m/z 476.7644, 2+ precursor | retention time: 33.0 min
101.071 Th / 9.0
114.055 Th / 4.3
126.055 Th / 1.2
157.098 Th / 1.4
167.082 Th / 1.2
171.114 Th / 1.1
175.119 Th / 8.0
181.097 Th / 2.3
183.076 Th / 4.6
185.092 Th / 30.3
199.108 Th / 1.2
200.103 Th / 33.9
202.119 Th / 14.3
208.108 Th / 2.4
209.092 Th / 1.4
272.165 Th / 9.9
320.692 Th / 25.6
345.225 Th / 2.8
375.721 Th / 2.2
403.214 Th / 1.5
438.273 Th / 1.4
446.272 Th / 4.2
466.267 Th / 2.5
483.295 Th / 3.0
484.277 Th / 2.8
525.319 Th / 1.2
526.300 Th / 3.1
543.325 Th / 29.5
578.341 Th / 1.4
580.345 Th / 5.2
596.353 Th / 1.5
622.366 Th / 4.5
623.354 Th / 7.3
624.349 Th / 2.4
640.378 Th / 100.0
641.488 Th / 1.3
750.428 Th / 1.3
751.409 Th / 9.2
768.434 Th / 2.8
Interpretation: [+42.0106]-AAQPPTGIR (99%)
Mods: acetylation on the N-terminus | Chemical formula: C41H69N13O13 | Calculated monoisotopic mass: 951.5138 Da | Share of listed intensity explained: 87% | Bonds covered: 7 of 8 | Organism: Mus musculus
Marked peaks: 640.378 y6, 200.103 internal-AQ, 185.092 b2, 543.325 y5, 320.692 y6^2, 272.165 y5^2, 751.409 y7-NH3, 101.071 imm. Q, 175.119 y1, 623.354 y6-NH3, 622.366 y6-H2O, 114.055 b1, 446.272 y4, 526.300 y5-NH3, 345.225 y3, 768.434 y7, 466.267 internal-PPTGI, 181.097 internal-PT-H2O, 375.721 y7-H2O^2, 157.098 a2, 750.428 y7-H2O, 167.082 b2-H2O, 199.108 internal-PT, 525.319 y5-H2O, 171.114 internal-GI

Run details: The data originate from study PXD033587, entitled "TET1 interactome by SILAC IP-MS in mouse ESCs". Species of origin: Mus musculus. The sample: material: embryonic stem cells; silac mix: Tet1 FLAG IP (light) vs empty vector IP (heavy). Digestion of the proteins employed trypsin. These are HCD spectra acquired on LTQ Orbitrap Velos.